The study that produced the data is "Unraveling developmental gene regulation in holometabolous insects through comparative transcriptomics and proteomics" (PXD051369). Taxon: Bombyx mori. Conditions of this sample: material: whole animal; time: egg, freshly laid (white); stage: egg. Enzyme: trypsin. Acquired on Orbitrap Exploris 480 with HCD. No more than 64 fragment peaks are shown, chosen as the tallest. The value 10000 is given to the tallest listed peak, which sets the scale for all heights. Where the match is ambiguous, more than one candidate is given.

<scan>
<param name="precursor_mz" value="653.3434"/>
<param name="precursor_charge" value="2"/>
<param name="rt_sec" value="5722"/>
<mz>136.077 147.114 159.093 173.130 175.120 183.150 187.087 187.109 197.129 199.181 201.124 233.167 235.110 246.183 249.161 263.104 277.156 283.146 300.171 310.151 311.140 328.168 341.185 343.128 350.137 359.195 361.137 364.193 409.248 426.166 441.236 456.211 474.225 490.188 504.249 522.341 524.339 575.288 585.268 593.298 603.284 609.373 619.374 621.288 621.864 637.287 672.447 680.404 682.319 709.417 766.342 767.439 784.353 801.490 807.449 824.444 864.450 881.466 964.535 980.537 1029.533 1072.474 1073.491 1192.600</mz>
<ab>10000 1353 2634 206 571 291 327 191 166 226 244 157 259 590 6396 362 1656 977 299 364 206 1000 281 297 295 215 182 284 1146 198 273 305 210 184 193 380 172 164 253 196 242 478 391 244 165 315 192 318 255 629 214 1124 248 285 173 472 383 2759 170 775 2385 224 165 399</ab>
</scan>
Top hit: LYFDSASLYVK (confident)
Modifications: none
Elemental formula: C63H92N12O18
Matched intensity: 63%
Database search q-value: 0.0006
Assigned peaks: 147.114: y1 | 246.183: y2 | 409.248: y3 | 680.404: y6 | 767.439: y7 | 1029.533: y9 | 1192.600: y10 | 277.156: b2 | 784.353: b7 | 864.450: y8-H2O | 766.342: b7-H2O | 249.161: a2 | 173.130: int(SL-CO) | 201.124: int(SL) | 235.110: int(FD-CO) | 263.104: int(FD) | 283.146: int(YF-CO) | 311.140: int(YF) | 350.137: int(FDS) | 359.195: int(SASL) | 361.137: int(DSAS) | 364.193: int(SLY) | 426.166: int(YFD) | 136.077: immonium Y